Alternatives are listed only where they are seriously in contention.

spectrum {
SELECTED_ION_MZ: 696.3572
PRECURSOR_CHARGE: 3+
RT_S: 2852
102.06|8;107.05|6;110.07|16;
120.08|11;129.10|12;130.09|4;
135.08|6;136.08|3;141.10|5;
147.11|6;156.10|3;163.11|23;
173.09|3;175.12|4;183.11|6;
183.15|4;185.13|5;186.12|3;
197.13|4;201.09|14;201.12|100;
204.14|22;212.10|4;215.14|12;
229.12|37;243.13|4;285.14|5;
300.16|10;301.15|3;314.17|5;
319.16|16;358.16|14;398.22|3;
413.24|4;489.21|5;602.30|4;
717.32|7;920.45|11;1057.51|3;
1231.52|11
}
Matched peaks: 147.11 y1 +K; 204.14 y2 +G; 319.16 y3 +N(deam); 920.45 y8; 1057.51 y9 +H; 229.12 b2 +DL; 358.16 b3 +E; 129.10 y1-H2O; 130.09 y1-NH3; 186.12 y2-H2O; 301.15 y3-H2O; 201.12 a2; 173.09 int AE-CO; 185.13 int IA; 201.09 int AE; 212.10 int PN; 215.14 int LE-CO; 243.13 int LE; 285.14 int FH; 300.16 int AEV; 314.17 int EIA; 398.22 int LFH; 413.24 int IAEV; 489.21 int PNYN; 602.30 int PNYNI; 717.32 int PNYNIN(deam); 102.06 Imm-E; 110.07 Imm-H; 120.08 Imm-F; 136.08 Imm-Y
Candidates, best first:
1. DLEIAEVLFHPNYNIN(deam)GK - fairly confident, 90%
Mods: deamidation on N16
Calculated mass: 2086.0371 Da
Mass error: +6.1 ppm
Intensity explained: 83%
Order not shown by the fragments: D1-L2, I4-F9, P11-I15

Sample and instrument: The sample under study is from Equus caballus. Recorded for this sample: material: synovial fluid; extract: native (no depletion). The peptides result from digestion with trypsin. The instrument in this experiment was Q Exactive.